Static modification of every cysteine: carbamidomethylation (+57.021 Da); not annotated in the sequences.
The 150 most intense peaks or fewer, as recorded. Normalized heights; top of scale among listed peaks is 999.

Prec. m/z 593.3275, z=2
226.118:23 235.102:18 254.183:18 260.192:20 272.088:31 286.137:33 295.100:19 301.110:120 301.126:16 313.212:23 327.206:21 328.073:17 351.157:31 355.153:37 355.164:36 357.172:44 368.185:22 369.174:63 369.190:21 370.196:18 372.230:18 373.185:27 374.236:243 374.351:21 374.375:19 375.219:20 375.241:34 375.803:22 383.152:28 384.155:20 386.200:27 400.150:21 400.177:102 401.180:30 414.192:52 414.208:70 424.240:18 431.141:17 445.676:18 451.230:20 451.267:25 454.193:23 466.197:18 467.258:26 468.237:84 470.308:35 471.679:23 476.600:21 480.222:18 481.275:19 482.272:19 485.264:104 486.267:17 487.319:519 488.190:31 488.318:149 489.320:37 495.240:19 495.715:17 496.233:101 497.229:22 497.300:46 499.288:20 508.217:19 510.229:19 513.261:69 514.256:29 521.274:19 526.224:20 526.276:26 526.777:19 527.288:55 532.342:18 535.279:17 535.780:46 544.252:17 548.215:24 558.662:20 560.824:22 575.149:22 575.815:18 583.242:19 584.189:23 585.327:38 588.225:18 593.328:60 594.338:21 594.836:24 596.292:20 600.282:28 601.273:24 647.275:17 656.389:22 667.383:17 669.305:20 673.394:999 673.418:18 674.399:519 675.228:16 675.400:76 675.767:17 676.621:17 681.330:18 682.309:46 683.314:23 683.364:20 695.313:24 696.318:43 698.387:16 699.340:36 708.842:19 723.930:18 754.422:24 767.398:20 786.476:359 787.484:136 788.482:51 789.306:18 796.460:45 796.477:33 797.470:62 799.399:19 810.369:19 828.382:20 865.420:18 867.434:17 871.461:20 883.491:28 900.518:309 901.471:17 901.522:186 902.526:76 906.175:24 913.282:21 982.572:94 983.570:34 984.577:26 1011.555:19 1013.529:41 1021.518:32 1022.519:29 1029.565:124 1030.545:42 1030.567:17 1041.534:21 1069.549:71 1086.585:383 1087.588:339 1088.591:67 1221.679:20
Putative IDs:
1. VGENIWLGGIK: very strong
PTMs: none | Molecular formula: C55H88N14O15 | Precursor error: -12.6 ppm | Cleavages seen: 8 of 10 | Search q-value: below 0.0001 | Observed mass: 1184.640 Da
Peak identities: y(2) at 260.192, b(3) at 286.137, int GEN at 301.110, int ENI at 357.172, y(4) at 374.236, b(4)-17 at 383.152, b(4) at 400.177, b(4)+i at 401.180, int GENI at 414.192, int NIW at 414.208, a(5) at 485.264, a(5)+i at 486.267, y(5) at 487.319, y(5)+i at 488.318, y(5)+2i at 489.320, b(5)-17 at 496.233, b(5) at 513.261, int NIWL at 527.288, y(10)-17(2+) at 535.279, p(2+) at 593.328, y(6) at 673.394, y(6)+i at 674.399, y(6)+2i at 675.400, b(6)-18 at 681.330, b(6)-17 at 682.309, b(6)-17+i at 683.314, b(6) at 699.340, y(7) at 786.476, y(7)+i at 787.484, y(7)+2i at 788.482, y(8)-17 at 883.491, y(8) at 900.518, y(8)+i at 901.522, y(8)+2i at 902.526, y(9)-18 at 1011.555, y(9) at 1029.565, y(9)+i at 1030.567, y(10)-17 at 1069.549, y(10) at 1086.585, y(10)+i at 1087.588, y(10)+2i at 1088.591

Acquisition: The sample: organism: Macaca fascicularis; material: sperm. Digestion was done with trypsin. MS instrument: timsTOF Pro.